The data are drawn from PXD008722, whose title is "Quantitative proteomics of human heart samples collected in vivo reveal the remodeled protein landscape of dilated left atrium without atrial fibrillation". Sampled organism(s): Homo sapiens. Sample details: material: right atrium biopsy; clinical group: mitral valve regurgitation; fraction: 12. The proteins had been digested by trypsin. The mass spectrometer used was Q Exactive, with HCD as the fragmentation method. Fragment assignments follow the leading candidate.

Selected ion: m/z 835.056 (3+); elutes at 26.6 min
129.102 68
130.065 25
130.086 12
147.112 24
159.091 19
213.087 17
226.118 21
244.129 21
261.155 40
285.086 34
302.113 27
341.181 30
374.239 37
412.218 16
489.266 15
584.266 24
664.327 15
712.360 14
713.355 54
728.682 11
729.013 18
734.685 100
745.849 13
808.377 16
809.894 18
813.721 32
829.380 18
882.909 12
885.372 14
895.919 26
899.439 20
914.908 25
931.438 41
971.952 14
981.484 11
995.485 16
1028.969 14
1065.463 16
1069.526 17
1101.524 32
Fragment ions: 734.69 is y19+++, 129.10 is y1-H2O, 931.44 is y16++, 261.16 is y2, 374.24 is y3, 813.72 is p-CH4SO+++, 1101.52 is y19++, 341.18 is int PDK, 302.11 is b2, 895.92 is y15++, 147.11 is y1, 584.27 is int PDKAGD, 244.13 is y2-NH3, 899.44 is y16-CH4SO++, 159.09 is W immonium, 829.38 is p-NH3+++, 809.89 is y13++, 213.09 is int DP, 1069.53 is y19-CH4SO++, 995.49 is y17++, 412.22 is int PDKA, 1065.46 is b18++, 489.27 is y4, 885.37 is b8, 745.85 is y12++, 130.09 is y1-NH3, 981.48 is y8
ID: WDPDKAGDKPHM[Oxidation]QTYEVDLNK 99%
Formula: C109H163N29O37S
Monoisotopic mass: 2502.1485 Da
Share of listed intensity explained: 72%
Species: Homo sapiens
Observed mass: 2502.146 Da